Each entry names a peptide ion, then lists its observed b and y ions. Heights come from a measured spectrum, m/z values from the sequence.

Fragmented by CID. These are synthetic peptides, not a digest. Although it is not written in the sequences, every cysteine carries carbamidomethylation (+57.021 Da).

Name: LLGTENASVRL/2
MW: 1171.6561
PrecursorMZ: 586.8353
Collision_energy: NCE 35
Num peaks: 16
227.175 3 b2
288.203 3 y2
385.245 7 b4
387.271 3 y3
473.751 3 y9²⁺
474.303 14 y4
514.287 5 b5
521.288 100 b10²⁺
530.293 22 y10²⁺
545.341 5 y5
659.383 5 y6
699.367 2 b7
788.426 3 y7
889.474 2 y8
946.495 17 y9
1041.569 3 b10

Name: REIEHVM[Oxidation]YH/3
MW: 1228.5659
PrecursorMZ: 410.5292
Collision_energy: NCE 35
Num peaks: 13
156.077 26 y1
283.126 4 y4²⁺
319.140 39 y2
333.172 100 b5²⁺
351.655 22 y5²⁺
382.706 35 b6²⁺
399.235 22 b3
456.224 39 b7²⁺
466.175 17 y3
528.278 57 b4
537.755 22 b8²⁺
565.244 35 y4
665.337 17 b5

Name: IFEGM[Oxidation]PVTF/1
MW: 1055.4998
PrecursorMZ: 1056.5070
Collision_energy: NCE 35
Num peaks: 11
390.202 2 b3
447.224 6 b4
463.255 84 y4
594.259 75 b5
610.291 7 y5
667.312 9 y6
691.312 4 b6
790.380 100 b7
796.355 13 y7
891.428 93 b8
943.423 4 y8

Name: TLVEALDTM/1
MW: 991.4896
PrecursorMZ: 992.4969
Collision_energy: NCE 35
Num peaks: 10
314.207 1 b3
366.133 1 y3
443.250 3 b4
514.287 23 b5
550.254 8 y5
627.371 48 b6
679.297 21 y6
742.398 58 b7
778.365 8 y7
843.446 100 b8

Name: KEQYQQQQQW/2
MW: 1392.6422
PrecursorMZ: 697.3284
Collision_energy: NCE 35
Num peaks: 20
205.097 3 y1
258.145 3 b2
333.156 14 y2
386.203 11 b3
403.196 4 b6²⁺
461.214 8 y3
467.225 4 b7²⁺
531.254 29 b8²⁺
549.267 24 b4
589.273 12 y4
595.283 100 b9²⁺
677.325 25 b5
717.331 21 y5
805.384 38 b6
845.390 14 y6
933.442 40 b7
1008.453 13 y7
1061.501 51 b8
1136.512 5 y8
1189.560 18 b9

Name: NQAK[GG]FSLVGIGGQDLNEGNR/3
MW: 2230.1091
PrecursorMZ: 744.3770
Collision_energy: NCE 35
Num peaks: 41
243.109 13 b2
289.162 3 y2
295.138 2 y5²⁺
314.146 9 b3
346.183 19 y3
409.194 1 y7²⁺
452.238 5 b7²⁺
473.223 7 y8²⁺
475.226 25 y4
501.772 18 b8²⁺
530.283 27 b9²⁺
556.284 13 b4
586.825 52 b10²⁺
589.269 49 y5
615.336 100 b11²⁺
643.846 15 b12²⁺
664.831 19 y13²⁺
702.353 27 y6
703.352 19 b5
707.875 18 b13²⁺
721.373 34 y14²⁺
764.889 4 y15²⁺
765.389 20 b14²⁺
790.384 8 b6
817.380 40 y7
821.931 17 b15²⁺
838.424 28 y16²⁺
878.952 26 b16²⁺
903.468 17 b7
943.474 33 b17²⁺
945.438 26 y8
959.492 24 y17²⁺
971.984 10 b18²⁺
995.011 50 y18²⁺
1002.460 90 y9
1029.006 8 b19²⁺
1059.040 2 y19²⁺
1059.481 93 y10
1172.565 18 y11
1229.587 22 y12
1286.685 5 b12

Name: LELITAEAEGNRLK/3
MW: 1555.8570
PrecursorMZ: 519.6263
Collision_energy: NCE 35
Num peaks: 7
243.134 11 b2
356.218 3 b3
494.265 2 y9²⁺
544.788 10 y10²⁺
601.330 16 y11²⁺
657.872 100 y12²⁺
722.394 6 y13²⁺

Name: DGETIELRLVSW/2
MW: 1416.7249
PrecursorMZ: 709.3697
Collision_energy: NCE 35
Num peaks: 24
205.097 4 y1
292.129 46 y2
302.098 2 b3
391.198 3 y3
403.146 2 b4
504.282 5 y4
514.275 3 b9²⁺
516.230 3 b5
558.824 2 y9²⁺
563.809 5 b10²⁺
607.325 16 b11²⁺
623.346 1 y10²⁺
645.273 5 b6
651.856 3 y11²⁺
660.383 11 y5
758.357 5 b7
773.467 7 y6
902.509 17 y7
914.458 11 b8
1015.594 4 y8
1027.542 11 b9
1116.641 3 y9
1126.610 100 b10
1213.642 21 b11